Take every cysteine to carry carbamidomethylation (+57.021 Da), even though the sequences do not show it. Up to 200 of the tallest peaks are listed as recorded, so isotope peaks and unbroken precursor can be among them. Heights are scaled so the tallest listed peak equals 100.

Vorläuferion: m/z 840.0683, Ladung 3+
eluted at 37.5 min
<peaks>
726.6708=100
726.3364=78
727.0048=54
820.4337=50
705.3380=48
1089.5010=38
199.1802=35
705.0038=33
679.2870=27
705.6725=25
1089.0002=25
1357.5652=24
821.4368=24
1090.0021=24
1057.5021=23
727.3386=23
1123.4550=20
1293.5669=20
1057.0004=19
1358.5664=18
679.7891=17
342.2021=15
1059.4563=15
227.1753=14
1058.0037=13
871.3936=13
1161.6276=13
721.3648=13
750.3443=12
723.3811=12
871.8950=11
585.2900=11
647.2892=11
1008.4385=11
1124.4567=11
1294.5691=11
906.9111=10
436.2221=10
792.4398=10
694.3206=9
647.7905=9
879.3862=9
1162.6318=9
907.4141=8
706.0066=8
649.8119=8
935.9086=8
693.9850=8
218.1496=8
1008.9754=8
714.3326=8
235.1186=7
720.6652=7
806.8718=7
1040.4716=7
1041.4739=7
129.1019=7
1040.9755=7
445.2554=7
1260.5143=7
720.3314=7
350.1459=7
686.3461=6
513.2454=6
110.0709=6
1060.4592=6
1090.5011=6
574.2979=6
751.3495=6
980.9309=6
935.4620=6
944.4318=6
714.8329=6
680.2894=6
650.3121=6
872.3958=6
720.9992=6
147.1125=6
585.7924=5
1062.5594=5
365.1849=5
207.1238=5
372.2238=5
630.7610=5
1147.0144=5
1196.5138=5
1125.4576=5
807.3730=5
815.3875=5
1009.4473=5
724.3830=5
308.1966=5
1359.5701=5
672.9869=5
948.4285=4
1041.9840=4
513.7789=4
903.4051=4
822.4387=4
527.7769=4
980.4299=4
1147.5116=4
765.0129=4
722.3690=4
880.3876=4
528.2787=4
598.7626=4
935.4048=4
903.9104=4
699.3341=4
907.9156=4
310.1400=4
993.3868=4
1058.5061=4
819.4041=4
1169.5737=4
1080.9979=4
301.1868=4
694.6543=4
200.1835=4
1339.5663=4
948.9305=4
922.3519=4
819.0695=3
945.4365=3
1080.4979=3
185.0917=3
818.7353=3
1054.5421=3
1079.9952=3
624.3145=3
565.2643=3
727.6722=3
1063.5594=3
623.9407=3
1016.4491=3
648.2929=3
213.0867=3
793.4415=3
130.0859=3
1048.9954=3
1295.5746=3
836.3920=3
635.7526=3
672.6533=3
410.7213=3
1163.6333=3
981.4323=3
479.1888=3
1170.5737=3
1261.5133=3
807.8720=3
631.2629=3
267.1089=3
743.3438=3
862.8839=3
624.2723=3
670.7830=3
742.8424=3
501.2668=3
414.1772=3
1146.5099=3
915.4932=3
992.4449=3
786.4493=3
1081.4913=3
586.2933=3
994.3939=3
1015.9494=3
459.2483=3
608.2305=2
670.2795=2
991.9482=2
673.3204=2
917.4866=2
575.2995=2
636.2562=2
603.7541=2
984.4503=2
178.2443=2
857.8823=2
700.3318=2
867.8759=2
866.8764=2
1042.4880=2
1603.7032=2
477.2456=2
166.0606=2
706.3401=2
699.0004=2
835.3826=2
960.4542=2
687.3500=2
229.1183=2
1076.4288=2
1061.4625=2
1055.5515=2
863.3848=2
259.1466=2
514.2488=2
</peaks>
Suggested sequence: LLDPPLHEFVPHDEEGQEAM[Oxidation]AK
Match probability: 99%
Not ruled out: none in contention
Modified residues: oxidation on M20
Error: -0.6 ppm
Intensity explained: 65%
Cleavages seen: 18 of 21
Peak annotations: 147.1125 y1, 218.1496 y2, 365.1849 y3, 436.2221 y4, 565.2643 y5, 750.3443 y7, 879.3862 y8, 1123.4550 y10, 1260.5143 y11, 630.7610 y11^2+, 1357.5652 y12, 679.2870 y12^2+, 1603.7032 y14, 866.8764 y15^2+, 935.4048 y16^2+, 991.9482 y17^2+, 1040.4716 y18^2+, 1089.0002 y19^2+, 726.3364 y19^3+, 1146.5099 y20^2+, 227.1753 b2, 342.2021 b3, 786.4493 b7, 915.4932 b8, 1062.5594 b9, 1161.6276 b10, 129.1019 y1-H2O, 130.0859 y1-NH3, 301.1868 y3-CH4SO, 372.2238 y4-CH4SO, 501.2668 y5-CH4SO, 686.3461 y7-CH4SO, 815.3875 y8-CH4SO, 944.4318 y9-CH4SO, 1059.4563 y10-CH4SO, 1196.5138 y11-CH4SO, 598.7626 y11-CH4SO^2+, 1293.5669 y12-CH4SO, 1339.5663 y12-H2O, 647.2892 y12-CH4SO^2+, 670.2795 y12-H2O^2+, 903.4051 y16-CH4SO^2+, 1057.0004 y19-CH4SO^2+, 1079.9952 y19-H2O^2+, 199.1802 a2, 818.7353 precursor-CH4SO^3+, 308.1966 internal PPL, 310.1400 internal DPP, 350.1459 internal PHD, 414.1772 internal HEF, 445.2554 internal PPLH, 477.2456 internal PLHE, 479.1888 internal PHDE, 513.2454 internal HEFV, 574.2979 internal PPLHE, 608.2305 internal PHDEE, 624.3145 internal PLHEF, 721.3648 internal PPLHEF, 723.3811 internal PLHEFV, 110.0709 immonium H, 200.1835 a2 M+1, 514.2488 internal HEFV M+1, 575.2995 internal PPLHE M+1, 631.2629 y11^2+ M+1, 647.7905 y12-CH4SO^2+ M+1, 648.2929 y12-CH4SO^2+ M+2, 670.7830 y12-H2O^2+ M+1, 679.7891 y12^2+ M+1, 680.2894 y12^2+ M+2, 687.3500 y7-CH4SO M+1, 722.3690 internal PPLHEF M+1, 724.3830 internal PLHEFV M+1, 726.6708 y19^3+ M+1, 727.0048 y19^3+ M+2, 727.3386 y19^3+ M+3, 751.3495 y7 M+1, 819.0695 precursor-CH4SO^3+ M+1, 819.4041 precursor-CH4SO^3+ M+2, 880.3876 y8 M+1, 903.9104 y16-CH4SO^2+ M+1, 935.9086 y16^2+ M+1, 945.4365 y9-CH4SO M+1, 992.4449 y17^2+ M+1, 1040.9755 y18^2+ M+1, 1041.4739 y18^2+ M+2, 1041.9840 y18^2+ M+3, 1057.5021 y19-CH4SO^2+ M+1, 1058.0037 y19-CH4SO^2+ M+2, 1058.5061 y19-CH4SO^2+ M+3, 1060.4592 y10-CH4SO M+1, 1061.4625 y10-CH4SO M+2, 1063.5594 b9 M+1, 1080.4979 y19-H2O^2+ M+1, 1080.9979 y19-H2O^2+ M+2, 1081.4913 y19-H2O^2+ M+3, 1089.5010 y19^2+ M+1, 1090.0021 y19^2+ M+2, 1090.5011 y19^2+ M+3, 1124.4567 y10 M+1, 1125.4576 y10 M+2, 1147.0144 y20^2+ M+1, 1147.5116 y20^2+ M+2, 1162.6318 b10 M+1, 1163.6333 b10 M+2, 1261.5133 y11 M+1, 1294.5691 y12-CH4SO M+1, 1295.5746 y12-CH4SO M+2, 1358.5664 y12 M+1, 1359.5701 y12 M+2

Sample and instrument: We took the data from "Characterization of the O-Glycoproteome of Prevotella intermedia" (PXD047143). The sample originates from Prevotella intermedia ATCC 25611 = DSM 20706. The sample: strain: ATCC 25611. Protease for the digest: trypsin. The mass spectrometer was Orbitrap Fusion Lumos.